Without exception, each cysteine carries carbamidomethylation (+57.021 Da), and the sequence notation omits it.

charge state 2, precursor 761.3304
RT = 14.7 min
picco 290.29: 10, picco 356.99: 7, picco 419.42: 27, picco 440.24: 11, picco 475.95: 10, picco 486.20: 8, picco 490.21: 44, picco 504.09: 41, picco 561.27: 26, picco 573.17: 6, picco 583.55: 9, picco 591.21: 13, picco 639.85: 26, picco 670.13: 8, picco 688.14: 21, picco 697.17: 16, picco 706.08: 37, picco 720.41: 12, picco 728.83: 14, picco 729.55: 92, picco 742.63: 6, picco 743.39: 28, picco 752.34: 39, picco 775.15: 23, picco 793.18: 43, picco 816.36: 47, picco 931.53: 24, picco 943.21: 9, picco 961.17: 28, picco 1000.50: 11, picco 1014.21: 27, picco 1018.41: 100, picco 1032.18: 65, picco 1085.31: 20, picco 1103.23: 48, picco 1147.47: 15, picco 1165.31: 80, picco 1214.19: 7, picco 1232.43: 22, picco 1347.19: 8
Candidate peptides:
1. GADLM[Oxidation]SDSPAAAEDR	99%
Chemical formula: C59H96N18O27S
Calculated mass: 1520.6413 Da
Bond coverage: 11 of 14
Protein: Aspartate--tRNA(Asp/Asn) ligase (aspS, B2UKU7)
Species: Akkermansia muciniphila
Neutral mass: 1520.646 Da
Ion assignments:
290.29: y2
490.21: y4
561.27: y5
729.55: y7
816.36: y8
931.53: y9
1018.41: y10
1165.31: y11
583.55: y11^2+
639.85: y12^2+
697.17: y13^2+
356.99: b4
504.09: b5
591.21: b6
706.08: b7
793.18: b8
961.17: b10
1032.18: b11
1103.23: b12
1232.43: b13
1000.50: y10-H2O
1147.47: y11-H2O
486.20: b5-H2O
573.17: b6-H2O
688.14: b7-H2O
775.15: b8-H2O
943.21: b10-H2O
1014.21: b11-H2O
1085.31: b12-H2O
1214.19: b13-H2O
475.95: a5
752.34: precursor-H2O^2+

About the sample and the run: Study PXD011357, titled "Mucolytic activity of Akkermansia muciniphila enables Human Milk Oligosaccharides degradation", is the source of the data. The sample was sourced from Akkermansia muciniphila ATCC BAA-835. Sample details: strain: Muc T (ATCC BAA-835); material: cells; genotype: wild type; medium: basal medium with 0.5% purified mucin; time: 15 h. Digestion was done with trypsin. The spectra come from LTQ Orbitrap, and fragmentation was by CID. Low-resolution MS/MS; allow 0.5 m/z on fragment masses.